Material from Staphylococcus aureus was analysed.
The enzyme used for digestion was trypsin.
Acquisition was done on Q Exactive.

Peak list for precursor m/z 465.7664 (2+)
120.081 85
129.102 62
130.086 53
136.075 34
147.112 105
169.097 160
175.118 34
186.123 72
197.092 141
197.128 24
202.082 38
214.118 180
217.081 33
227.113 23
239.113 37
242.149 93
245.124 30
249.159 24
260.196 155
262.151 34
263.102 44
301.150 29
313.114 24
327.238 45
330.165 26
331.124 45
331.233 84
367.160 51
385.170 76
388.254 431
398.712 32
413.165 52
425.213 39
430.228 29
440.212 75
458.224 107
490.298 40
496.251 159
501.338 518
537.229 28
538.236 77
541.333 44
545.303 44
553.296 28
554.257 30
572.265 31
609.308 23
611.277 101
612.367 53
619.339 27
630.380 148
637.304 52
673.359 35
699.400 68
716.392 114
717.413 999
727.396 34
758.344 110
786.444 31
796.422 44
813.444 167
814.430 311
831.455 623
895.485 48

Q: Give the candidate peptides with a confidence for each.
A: VNSEIGALK (99%)

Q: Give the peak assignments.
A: 717.413 is y7 | 831.455 is y8 | 501.338 is y5 | 388.254 is y4 | 814.430 is y8-NH3 | 214.118 is b2 | 813.444 is y8-H2O | 260.196 is y2 | 630.380 is y6 | 197.092 is b2-NH3 | 147.112 is y1 | 242.149 is internal-IGA | 331.233 is y3 | 186.123 is a2 | 699.400 is y7-H2O | 129.102 is y1-H2O | 612.367 is y6-H2O | 130.086 is y1-NH3 | 413.165 is b4-NH3 | 331.124 is internal-NSE | 202.082 is internal-NS | 217.081 is internal-SE | 301.150 is b3 | 330.165 is internal-SEI | 313.114 is internal-NSE-H2O
Likely co-fragmented peptide: THNQGVFDAYSR (3+, m/z 465.55): 175.118 is y1 | 239.113 is b2 | 262.151 is y2 | 425.213 is y3 | 496.251 is y4 | 538.236 is b5 | 611.277 is y5 | 637.304 is b6 | 758.344 is y6